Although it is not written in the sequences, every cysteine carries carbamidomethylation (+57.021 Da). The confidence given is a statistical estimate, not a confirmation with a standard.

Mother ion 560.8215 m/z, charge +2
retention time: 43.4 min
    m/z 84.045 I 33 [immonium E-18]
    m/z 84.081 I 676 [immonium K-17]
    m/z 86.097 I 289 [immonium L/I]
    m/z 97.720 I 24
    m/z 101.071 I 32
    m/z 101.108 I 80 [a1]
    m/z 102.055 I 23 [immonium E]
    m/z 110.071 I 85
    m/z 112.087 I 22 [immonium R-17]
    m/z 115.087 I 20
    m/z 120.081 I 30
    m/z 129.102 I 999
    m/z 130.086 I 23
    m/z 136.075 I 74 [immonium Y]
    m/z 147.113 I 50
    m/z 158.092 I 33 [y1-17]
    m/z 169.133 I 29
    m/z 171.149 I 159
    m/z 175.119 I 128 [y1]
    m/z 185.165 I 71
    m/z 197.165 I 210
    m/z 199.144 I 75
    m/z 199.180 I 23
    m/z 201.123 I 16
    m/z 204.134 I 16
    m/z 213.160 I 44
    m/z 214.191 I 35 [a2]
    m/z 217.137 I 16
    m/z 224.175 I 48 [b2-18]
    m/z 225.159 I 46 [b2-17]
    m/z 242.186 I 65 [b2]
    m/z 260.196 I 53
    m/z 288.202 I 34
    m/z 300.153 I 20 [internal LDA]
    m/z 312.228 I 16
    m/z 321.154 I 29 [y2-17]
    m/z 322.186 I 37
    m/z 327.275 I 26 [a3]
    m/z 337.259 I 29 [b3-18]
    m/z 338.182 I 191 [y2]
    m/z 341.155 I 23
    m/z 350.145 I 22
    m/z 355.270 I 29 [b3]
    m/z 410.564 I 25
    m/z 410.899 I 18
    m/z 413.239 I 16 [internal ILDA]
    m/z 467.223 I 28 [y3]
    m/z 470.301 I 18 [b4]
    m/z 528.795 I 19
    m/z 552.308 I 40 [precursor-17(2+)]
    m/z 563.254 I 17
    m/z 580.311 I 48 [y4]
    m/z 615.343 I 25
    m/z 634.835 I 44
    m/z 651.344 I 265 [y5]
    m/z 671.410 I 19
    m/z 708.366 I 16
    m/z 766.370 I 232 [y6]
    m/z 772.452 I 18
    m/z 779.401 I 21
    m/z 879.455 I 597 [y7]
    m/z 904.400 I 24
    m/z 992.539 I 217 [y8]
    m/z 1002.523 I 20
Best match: KILDALEYR (near certain)
Modified residues: none
Elemental formula: C51H85N13O15
Calculated monoisotopic mass: 1119.6288 Da
Mass error: -0.3 ppm
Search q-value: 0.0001

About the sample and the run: Derived from Moorella thermoacetica ATCC 39073. Experimental condition: strain: ATCC 39073; material: spores; treatment: sporulation at 55 °C; medium: meat liver agar; extract: total spore protein extract. Protease used: trypsin. Instrument and fragmentation method: Exactive Plus, HCD.